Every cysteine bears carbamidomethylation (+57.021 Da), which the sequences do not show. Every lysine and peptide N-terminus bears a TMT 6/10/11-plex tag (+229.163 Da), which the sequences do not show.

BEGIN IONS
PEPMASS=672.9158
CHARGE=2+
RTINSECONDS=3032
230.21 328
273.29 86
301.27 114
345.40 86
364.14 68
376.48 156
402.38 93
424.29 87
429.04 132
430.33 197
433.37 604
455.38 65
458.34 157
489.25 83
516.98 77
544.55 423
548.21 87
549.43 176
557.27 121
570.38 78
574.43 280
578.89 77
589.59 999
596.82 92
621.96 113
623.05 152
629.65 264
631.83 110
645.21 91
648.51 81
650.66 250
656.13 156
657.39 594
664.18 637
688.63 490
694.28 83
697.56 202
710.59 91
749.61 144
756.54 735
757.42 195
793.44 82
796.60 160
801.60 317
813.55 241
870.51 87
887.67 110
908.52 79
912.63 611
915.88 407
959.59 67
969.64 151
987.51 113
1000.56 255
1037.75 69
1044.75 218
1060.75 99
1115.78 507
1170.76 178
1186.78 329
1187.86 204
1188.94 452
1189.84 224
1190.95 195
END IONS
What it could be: {"AENIVGVGK": "very high"}
Mods: only the fixed ones | Share of listed intensity explained: 51% | Cleavages seen: 8 of 8 | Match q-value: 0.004 | Organism: Mus musculus | Peptide ends: one end was not made by the enzyme | Residues whose order the peaks leave open: none
Ion assignments: a1 at 273.29, b1 at 301.27, y1 at 376.48, a2 at 402.38, b2 at 430.33, y2 at 433.37, y7++ at 458.34, b3 at 544.55, y4 at 589.59, b4 at 657.39, p-H2O++ at 664.18, y5 at 688.63, b5 at 756.54, b5 M+1 at 757.42, b6-NH3 at 796.60, y6 at 801.60, b6 at 813.55, b7 at 912.63, b8 at 969.64, y8 at 1044.75

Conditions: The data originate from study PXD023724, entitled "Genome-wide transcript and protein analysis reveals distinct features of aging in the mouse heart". Species: Mus musculus. Cross-sectional aging study of hearts from genetically diverse Diversity Outbred mice at 6, 12 and 18 months of age, combining transcriptome and TMT proteome data to find age-related changes and genetic loci modulating them. Ten mice of mixed age and sex were labelled per TMT 10-plex batch, and each batch was fractionated. Sample details: strain: Diversity Outbred; material: heart; mixed in run: 10 mice of ages 6, 12 and 18 months, both sexes. Digested with trypsin. Data were collected with CID fragmentation on Orbitrap Fusion. Fragment tolerance: 0.5 m/z.